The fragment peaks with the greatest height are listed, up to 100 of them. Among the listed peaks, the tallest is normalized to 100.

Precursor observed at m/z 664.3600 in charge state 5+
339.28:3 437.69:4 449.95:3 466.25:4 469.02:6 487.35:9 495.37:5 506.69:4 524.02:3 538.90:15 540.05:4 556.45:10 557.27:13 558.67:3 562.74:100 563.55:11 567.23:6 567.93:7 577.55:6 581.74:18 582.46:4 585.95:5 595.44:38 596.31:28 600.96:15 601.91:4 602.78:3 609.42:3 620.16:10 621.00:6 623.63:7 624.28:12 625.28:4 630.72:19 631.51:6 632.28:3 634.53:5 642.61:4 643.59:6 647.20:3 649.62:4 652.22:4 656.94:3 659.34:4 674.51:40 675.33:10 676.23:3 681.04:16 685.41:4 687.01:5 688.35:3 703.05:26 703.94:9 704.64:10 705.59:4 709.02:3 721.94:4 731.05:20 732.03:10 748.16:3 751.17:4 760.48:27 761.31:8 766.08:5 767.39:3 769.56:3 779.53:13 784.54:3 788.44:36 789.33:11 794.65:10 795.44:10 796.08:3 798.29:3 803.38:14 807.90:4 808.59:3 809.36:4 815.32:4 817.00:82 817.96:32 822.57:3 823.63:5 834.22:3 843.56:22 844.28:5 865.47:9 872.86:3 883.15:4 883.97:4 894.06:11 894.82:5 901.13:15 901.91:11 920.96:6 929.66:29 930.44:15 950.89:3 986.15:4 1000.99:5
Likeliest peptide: (cam)-KVADALANAAGHLDDLPGALSALSDLHAHKLR
Estimated confidence: likely
Also possible: none
Measured neutral mass: 3316.764 Da
Peak annotations:
mz,ion
562.74,y16^3
817.00,b16^2
674.51,y12^2
595.44,y10^2
929.66,b19^2
760.48,b15^2 or y21^3
703.05,b14^2
843.56,y16^2
731.05,y13^2
803.38,y23^3
779.53,y22^3
624.28,y5
894.06,b18^2
620.16,b19^3
865.47,b17^2
625.28,y5+i

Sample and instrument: The enzyme used for digestion was trypsin. Method used for fragmentation: CID. Low-resolution MS/MS; allow 0.5 m/z on fragment masses.